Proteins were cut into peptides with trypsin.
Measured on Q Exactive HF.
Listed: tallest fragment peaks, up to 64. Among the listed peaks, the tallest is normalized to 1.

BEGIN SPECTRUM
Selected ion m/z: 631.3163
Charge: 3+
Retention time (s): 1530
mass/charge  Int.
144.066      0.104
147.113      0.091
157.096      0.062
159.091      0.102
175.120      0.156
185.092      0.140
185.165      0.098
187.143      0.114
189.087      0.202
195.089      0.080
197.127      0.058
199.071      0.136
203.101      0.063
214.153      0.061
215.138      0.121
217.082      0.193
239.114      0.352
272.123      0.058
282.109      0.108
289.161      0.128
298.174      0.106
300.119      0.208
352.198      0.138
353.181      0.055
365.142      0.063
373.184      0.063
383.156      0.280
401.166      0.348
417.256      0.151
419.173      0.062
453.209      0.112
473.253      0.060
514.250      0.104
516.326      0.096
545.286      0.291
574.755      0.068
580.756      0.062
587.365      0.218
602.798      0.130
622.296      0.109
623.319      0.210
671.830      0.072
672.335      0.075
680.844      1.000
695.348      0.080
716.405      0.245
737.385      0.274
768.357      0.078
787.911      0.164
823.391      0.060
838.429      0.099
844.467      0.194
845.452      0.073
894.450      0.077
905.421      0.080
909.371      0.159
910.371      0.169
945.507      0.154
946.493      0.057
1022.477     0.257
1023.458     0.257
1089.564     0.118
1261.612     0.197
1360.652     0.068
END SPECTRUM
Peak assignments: y1 +R (175.120); y3 +NK (417.256); y4 +V (516.326); y5 +A (587.365); y6 +E (716.405); y7 +Q (844.467); y8 +T (945.507); y8^2 (473.253); y10 +GS (1089.564); y10^2 (545.286); y11^2 +D (602.798); y12 +G (1261.612); y13^2 +V (680.844); y14^2 +I (737.385); y15^2 +T (787.911); y16^2 +T (838.429); b2 +DT (217.082); b4 +TT (419.173); y12-H2O^2 (622.296); y13-H2O^2 (671.830); y13-NH3^2 (672.335); b2-H2O (199.071); b3-H2O (300.119); b4-H2O (401.166); b5-H2O (514.250); a2 (189.087); VG internal (157.096); TT-H2O internal (185.092); TI-CO internal (187.143); TI-H2O internal (197.127); TT internal (203.101); TI internal (215.138); VGD internal (272.123)
Peptide call: DTTTIVGDGSTQEAVNKR (high, 99%)
Formula: C76H130N24O32 | Monoisotopic mass: 1890.9283 Da | Share of listed intensity explained: 61% | Backbone bonds with an ion: 14 of 17 | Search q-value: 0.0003 | Neutral mass: 1890.927 Da | Residues whose order the peaks leave open: D1-T2, G9-S10, N16-K17